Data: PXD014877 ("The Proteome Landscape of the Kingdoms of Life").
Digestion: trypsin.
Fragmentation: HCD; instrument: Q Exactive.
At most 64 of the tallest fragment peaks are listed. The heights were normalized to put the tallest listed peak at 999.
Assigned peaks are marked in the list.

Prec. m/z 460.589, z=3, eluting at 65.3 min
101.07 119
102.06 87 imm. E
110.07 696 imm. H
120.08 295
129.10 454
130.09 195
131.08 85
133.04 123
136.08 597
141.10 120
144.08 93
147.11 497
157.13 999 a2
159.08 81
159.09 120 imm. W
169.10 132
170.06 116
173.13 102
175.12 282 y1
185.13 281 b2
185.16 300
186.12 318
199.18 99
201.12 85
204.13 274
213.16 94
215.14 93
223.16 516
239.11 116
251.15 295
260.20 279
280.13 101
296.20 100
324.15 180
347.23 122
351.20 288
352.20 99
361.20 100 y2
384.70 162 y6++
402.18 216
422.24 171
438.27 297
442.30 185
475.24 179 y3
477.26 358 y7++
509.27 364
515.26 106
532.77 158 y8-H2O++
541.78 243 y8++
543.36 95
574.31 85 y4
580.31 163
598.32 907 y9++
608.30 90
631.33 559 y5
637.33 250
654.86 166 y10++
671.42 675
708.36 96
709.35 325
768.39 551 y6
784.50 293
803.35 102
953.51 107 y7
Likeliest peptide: ALLEK(cam)HGVNWR
Confidence: fairly confident
Mods: carbamidomethylation on K5 | Molecular formula: C62H98N20O16 | Share of listed intensity explained: 38% | Backbone bonds with an ion: 10 of 10 | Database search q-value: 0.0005 | Protein match: Translocase of outer mitochondrial membrane 34 (TOMM34, A0A8V0ZKZ6) | Protein's organism: Gallus gallus | Neutral mass: 1378.745 Da